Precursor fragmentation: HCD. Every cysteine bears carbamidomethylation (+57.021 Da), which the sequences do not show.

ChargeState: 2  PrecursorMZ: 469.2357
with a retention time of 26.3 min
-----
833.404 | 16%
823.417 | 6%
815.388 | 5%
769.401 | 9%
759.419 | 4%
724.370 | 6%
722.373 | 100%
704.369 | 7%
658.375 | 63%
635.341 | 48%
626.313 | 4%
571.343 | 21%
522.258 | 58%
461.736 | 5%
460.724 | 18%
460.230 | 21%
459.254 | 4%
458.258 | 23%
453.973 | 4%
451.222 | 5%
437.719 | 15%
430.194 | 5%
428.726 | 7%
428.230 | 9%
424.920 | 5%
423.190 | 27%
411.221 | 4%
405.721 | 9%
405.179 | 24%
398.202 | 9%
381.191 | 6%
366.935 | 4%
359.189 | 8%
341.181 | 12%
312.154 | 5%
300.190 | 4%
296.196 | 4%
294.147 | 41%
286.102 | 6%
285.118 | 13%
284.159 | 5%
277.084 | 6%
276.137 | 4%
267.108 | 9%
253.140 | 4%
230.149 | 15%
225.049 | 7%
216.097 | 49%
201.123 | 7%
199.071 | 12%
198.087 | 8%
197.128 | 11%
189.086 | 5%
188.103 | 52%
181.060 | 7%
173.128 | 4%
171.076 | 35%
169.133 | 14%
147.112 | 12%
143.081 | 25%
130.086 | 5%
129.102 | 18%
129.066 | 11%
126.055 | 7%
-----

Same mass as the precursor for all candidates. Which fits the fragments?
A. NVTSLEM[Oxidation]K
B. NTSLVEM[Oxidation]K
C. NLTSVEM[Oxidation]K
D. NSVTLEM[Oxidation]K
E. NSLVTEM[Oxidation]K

B, i.e. NTSLVEM[Oxidation]K. Ion matches (b and y): 5 for A, 8 for B, 5 for C, 4 for D and 5 for E.

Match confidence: very high
Fragment ions:
129.10	y1-H2O
130.09	y1-NH3
147.11	y1
171.08	internal-TS-H2O
173.13	internal-SL-CO
188.10	a2
189.09	internal-TS
198.09	b2-H2O
199.07	b2-NH3
201.12	internal-SL
216.10	b2
230.15	y2-CH4SO
276.14	y2-H2O
277.08	internal-EM[Oxidation]
285.12	b3-H2O
286.10	b3-NH3
294.15	y2
300.19	internal-SLV
359.19	y3-CH4SO
398.20	b4-H2O
405.18	y3-H2O
423.19	y3
458.26	y4-CH4SO
460.23	precursor-H2O²⁺
460.72	precursor-NH3²⁺
522.26	y4
571.34	y5-CH4SO
626.31	b6-H2O
635.34	y5
658.38	y6-CH4SO
704.37	y6-H2O
722.37	y6
759.42	y7-CH4SO
823.42	y7